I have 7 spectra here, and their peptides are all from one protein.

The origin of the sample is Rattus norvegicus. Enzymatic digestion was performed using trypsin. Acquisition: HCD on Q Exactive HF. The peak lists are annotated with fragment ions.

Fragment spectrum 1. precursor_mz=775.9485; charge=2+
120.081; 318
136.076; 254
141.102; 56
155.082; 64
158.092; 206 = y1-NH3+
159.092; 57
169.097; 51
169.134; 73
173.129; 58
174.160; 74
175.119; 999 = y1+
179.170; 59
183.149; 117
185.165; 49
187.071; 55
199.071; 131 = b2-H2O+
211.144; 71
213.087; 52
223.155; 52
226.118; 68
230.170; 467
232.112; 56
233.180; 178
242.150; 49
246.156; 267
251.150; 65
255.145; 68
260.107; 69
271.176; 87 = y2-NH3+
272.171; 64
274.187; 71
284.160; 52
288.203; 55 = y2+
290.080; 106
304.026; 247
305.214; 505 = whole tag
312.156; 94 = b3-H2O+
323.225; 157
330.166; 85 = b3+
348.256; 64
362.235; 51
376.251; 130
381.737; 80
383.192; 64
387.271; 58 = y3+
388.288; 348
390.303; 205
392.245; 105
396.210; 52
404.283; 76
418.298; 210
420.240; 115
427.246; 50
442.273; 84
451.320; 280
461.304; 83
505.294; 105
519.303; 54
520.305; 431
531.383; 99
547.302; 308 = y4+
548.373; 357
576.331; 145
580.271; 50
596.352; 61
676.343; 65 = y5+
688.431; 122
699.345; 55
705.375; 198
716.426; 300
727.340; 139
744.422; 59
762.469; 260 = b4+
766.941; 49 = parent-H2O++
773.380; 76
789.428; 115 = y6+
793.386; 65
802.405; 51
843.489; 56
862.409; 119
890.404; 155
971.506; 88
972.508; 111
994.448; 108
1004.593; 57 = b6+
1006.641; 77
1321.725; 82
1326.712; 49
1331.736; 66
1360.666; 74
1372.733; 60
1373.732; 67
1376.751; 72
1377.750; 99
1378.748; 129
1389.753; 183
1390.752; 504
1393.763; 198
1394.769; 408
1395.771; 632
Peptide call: [+42.0106]-SSIK[+304.2071]IEC[+57.0215]VLR
Confidence in the match: 0.99

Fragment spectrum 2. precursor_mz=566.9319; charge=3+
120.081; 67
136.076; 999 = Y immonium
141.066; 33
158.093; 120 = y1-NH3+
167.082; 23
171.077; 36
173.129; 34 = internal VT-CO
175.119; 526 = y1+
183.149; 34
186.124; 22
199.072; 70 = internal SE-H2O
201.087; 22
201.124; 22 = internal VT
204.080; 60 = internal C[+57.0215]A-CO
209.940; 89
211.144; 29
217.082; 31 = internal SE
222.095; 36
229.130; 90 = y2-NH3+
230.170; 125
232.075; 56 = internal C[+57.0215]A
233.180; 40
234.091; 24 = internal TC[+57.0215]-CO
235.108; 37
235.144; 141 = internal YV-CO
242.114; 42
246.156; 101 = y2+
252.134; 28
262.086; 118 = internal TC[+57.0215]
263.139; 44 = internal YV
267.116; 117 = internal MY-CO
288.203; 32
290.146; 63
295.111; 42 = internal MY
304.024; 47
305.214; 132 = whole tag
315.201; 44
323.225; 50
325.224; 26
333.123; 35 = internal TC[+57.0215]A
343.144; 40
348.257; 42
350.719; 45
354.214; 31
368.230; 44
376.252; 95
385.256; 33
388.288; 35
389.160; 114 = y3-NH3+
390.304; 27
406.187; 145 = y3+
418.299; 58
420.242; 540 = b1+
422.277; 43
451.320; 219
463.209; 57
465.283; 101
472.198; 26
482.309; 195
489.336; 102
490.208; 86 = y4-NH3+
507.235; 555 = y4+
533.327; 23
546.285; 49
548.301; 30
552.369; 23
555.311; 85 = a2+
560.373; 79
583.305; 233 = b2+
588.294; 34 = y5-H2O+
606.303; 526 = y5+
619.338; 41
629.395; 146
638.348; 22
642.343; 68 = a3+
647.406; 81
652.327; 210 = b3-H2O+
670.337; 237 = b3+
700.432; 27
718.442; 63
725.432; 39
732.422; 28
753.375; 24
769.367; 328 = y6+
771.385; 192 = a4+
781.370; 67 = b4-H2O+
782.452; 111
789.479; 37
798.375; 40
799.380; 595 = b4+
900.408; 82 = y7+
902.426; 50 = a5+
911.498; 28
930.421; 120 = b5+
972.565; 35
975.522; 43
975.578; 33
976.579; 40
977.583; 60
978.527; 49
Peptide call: [+304.2071]-DYSEMYVTC[+57.0215]AR
Confidence in the match: 0.99
Another precursor seems to contribute: [+304.2071]-AIASAAEGGSVPPIR [z=3] - 288.203 y2+, 385.256 y3+, 482.309 y4+, 489.336 b2+, 560.373 b3+, 647.406 b4+, 718.442 b5+, 725.432 y7+, 782.452 y8+, 789.479 b6+, 911.498 y9+

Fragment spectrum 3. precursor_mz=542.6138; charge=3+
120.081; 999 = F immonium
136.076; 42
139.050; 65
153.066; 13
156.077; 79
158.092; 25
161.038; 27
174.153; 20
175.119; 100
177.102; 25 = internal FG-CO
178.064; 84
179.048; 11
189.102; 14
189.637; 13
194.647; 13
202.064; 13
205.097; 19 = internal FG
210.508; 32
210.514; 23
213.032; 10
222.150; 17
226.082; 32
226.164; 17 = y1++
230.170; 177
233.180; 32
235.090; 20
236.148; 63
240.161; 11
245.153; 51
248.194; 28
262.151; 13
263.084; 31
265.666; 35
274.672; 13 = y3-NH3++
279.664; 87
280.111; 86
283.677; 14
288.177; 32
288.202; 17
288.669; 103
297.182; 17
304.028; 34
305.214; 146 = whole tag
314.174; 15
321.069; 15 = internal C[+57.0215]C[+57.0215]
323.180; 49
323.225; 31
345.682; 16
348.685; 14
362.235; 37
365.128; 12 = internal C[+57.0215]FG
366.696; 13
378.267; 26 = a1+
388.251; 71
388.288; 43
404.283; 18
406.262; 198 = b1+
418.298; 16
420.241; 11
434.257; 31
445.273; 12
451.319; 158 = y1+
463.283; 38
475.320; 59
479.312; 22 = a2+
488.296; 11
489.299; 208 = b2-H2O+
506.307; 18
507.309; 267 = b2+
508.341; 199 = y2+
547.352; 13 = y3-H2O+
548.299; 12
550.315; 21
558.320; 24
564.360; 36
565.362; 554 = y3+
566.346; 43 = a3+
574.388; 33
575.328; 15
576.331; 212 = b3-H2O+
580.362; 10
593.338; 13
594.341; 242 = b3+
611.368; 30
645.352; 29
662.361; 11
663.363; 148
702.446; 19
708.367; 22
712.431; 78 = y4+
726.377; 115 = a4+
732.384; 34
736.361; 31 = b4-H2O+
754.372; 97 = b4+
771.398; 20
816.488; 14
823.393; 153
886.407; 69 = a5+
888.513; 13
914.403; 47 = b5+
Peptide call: [+304.2071]-TTSC[+57.0215]C[+57.0215]FGGK[+304.2071]
Confidence in the match: 0.99

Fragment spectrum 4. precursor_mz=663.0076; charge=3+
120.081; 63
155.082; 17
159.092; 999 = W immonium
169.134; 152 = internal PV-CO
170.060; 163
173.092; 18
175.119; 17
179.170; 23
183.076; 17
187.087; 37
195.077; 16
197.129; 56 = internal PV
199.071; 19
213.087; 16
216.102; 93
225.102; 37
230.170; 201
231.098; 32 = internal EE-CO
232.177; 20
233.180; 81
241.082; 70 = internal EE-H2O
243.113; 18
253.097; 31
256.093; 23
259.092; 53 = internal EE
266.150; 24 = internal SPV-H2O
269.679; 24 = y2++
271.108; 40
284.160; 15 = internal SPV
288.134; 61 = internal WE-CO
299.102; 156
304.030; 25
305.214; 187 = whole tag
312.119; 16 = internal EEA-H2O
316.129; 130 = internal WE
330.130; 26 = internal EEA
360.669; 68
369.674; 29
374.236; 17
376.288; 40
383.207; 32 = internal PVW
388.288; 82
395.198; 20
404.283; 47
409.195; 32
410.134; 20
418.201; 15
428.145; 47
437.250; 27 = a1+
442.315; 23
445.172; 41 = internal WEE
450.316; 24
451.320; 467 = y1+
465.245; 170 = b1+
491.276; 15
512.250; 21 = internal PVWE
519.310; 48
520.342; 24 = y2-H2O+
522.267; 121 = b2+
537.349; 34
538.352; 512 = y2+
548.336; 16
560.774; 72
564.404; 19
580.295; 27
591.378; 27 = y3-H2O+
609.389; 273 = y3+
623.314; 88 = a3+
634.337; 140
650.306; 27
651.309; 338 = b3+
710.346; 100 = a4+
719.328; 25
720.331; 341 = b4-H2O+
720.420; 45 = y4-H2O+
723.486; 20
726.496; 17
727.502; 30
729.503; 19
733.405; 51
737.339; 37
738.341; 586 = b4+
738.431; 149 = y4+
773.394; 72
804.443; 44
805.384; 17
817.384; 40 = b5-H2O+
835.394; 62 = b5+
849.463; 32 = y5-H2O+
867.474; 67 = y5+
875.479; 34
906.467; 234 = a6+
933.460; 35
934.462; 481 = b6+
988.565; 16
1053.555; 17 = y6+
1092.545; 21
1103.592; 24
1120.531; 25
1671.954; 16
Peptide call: [+304.2071]-C[+57.0215]GESPVWEEASK[+304.2071]
Confidence in the match: 0.99
Another precursor seems to contribute: [+304.2071]-VDDVAALDK[+304.2071]K[+304.2071] [z=3] - 519.310 b2+, 634.337 b3+, 733.405 b4+, 804.443 b5+, 875.479 b6+, 988.565 b7+, 1103.592 b8+

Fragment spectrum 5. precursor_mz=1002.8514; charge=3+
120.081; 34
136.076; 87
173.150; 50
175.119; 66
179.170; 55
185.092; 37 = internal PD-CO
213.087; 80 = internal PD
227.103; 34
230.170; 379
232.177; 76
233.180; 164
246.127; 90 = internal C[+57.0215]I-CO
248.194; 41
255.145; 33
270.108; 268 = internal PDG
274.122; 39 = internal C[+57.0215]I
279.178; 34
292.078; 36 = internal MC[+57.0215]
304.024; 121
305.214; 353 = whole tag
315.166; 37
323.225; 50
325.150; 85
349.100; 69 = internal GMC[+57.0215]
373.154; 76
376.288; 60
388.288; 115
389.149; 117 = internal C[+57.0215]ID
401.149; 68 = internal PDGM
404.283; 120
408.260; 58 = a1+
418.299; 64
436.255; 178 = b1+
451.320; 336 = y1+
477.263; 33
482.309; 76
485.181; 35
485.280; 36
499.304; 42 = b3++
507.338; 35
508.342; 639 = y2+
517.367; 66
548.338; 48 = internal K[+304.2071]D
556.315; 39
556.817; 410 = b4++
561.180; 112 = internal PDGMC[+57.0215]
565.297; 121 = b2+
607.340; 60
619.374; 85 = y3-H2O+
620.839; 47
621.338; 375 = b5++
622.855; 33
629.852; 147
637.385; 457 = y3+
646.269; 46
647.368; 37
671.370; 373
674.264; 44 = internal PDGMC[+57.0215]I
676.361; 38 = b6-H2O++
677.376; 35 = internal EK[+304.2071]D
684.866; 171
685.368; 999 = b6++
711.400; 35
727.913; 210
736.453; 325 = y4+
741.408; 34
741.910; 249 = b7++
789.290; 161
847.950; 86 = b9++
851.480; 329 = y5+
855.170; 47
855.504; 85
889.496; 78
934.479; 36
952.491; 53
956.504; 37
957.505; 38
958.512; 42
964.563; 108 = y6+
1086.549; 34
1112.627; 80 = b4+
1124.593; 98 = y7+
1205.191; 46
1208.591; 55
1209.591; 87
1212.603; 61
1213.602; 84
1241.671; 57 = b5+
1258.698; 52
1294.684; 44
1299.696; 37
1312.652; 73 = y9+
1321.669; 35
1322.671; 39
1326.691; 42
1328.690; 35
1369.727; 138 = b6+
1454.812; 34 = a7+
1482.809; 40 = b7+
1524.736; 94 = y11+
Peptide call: [+304.2071]-MEK[+304.2071]DEQIPDGMC[+57.0215]IDVEGK[+304.2071]
Confidence in the match: 0.99

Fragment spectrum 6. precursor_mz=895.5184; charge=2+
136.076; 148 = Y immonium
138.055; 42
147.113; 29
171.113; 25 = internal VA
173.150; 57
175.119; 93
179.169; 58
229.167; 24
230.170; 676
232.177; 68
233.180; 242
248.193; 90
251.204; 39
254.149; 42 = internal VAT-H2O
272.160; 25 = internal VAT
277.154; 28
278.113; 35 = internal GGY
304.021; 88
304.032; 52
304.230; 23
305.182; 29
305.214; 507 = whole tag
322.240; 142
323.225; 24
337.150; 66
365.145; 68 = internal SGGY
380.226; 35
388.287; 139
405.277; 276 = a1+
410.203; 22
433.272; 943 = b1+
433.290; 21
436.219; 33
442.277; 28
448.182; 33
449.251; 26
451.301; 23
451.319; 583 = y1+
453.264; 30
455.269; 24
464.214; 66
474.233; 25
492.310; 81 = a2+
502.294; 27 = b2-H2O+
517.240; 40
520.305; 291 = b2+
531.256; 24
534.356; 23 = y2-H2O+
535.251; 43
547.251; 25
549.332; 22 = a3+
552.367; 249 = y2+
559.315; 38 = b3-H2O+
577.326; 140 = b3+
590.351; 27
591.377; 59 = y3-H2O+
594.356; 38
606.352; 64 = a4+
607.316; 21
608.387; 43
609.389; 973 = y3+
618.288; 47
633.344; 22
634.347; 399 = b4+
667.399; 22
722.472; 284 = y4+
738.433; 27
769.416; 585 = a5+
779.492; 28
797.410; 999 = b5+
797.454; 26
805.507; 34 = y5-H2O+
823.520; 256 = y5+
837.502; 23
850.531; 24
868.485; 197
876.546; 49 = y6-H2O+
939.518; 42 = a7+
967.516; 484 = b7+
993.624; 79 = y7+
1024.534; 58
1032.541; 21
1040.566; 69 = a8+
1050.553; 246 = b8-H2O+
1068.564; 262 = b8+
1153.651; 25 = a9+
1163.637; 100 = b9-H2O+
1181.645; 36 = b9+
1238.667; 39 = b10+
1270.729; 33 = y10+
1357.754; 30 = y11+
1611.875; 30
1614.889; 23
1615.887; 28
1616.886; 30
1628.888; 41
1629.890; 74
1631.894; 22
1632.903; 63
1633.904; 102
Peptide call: [+304.2071]-QSGGYVATIGTK[+304.2071]
Confidence in the match: 0.99

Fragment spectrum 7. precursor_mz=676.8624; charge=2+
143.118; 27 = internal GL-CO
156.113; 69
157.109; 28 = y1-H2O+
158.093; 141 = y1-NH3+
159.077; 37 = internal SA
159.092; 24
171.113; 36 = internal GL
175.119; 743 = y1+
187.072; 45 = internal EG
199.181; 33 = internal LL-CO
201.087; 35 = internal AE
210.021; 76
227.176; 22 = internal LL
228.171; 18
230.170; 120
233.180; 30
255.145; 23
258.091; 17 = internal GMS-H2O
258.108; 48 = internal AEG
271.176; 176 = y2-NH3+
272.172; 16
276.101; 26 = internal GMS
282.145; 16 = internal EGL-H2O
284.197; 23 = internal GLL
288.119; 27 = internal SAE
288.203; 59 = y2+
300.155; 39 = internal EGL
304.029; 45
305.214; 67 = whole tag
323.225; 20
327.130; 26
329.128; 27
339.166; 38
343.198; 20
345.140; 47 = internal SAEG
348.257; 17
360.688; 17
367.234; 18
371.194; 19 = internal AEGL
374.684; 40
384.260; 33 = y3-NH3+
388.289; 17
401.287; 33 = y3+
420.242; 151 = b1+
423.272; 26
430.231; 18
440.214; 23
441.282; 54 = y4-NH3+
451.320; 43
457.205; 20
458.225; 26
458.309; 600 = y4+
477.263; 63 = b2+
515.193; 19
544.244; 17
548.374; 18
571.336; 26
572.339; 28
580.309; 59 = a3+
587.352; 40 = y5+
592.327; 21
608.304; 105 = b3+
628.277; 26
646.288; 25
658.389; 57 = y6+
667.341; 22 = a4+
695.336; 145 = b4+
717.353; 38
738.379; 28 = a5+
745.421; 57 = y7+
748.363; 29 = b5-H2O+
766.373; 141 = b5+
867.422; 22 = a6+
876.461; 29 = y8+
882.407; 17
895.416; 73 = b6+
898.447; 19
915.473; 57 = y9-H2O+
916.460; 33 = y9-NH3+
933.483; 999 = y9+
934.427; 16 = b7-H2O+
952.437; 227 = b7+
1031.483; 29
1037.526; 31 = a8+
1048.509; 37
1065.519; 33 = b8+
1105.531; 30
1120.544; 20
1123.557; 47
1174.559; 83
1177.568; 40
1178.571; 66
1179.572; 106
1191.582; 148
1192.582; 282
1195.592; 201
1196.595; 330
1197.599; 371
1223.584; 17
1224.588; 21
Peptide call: [+304.2071]-DGMSAEGLLR
Confidence in the match: 0.99

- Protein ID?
  Regucalcin (Rgn, Q03336).

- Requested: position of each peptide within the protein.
  SSIKIECVLR (2-11), CGESPVWEEASK (16-27), QSGGYVATIGTK (65-76), MEKDEQIPDGMCIDVEGK (196-213), TTSCCFGGK (245-253), DYSEMYVTCAR (254-264), DGMSAEGLLR (265-274).

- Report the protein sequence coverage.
  82 of 299 residues (27%).